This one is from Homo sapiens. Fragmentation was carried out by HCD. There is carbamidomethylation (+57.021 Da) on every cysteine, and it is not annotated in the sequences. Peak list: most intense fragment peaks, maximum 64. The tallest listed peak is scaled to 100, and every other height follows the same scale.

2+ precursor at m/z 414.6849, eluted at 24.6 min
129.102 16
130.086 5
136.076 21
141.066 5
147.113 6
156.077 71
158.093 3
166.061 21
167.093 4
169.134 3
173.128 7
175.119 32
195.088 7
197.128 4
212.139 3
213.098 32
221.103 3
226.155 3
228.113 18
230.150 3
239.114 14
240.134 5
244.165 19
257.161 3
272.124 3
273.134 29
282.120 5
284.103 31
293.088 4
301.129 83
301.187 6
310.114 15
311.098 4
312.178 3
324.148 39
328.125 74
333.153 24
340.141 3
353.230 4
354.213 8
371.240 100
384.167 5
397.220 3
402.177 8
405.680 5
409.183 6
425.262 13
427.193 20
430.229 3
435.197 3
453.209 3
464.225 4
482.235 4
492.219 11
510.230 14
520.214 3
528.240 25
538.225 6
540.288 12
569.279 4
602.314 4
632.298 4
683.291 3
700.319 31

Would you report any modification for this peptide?
Yes, this peptide carries deamidation on N5.

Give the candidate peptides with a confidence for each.
1. YHTVN[Deamidated]GH [99%]

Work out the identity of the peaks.
301.129 → b2
328.125 → y3
156.077 → y1
324.148 → y6-H2O 2+
213.098 → y2
273.134 → a2
528.240 → y5
333.153 → y6 2+
136.076 → immonium Y
427.193 → y4
310.114 → y3-H2O
239.114 → internal HT
510.230 → y5-H2O
402.177 → b3
195.088 → y2-H2O
409.183 → y4-H2O
384.167 → b3-H2O
405.680 → precursor-H2O 2+
311.098 → y3-NH3
453.209 → internal HTVN[Deamidated]
221.103 → internal HT-H2O
272.124 → internal VN[Deamidated]G

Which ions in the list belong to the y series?
y1, y2, y3, y4, y5 and y6.

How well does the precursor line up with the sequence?
Theory gives m/z 414.6854; the error is then -1.2 ppm.

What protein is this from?
Heterogeneous nuclear ribonucleoprotein A1 (HNRNPA1, P09651), residues 167 to 173 (other genes whose proteins hold it: 1).

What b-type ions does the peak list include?
b2 and b3.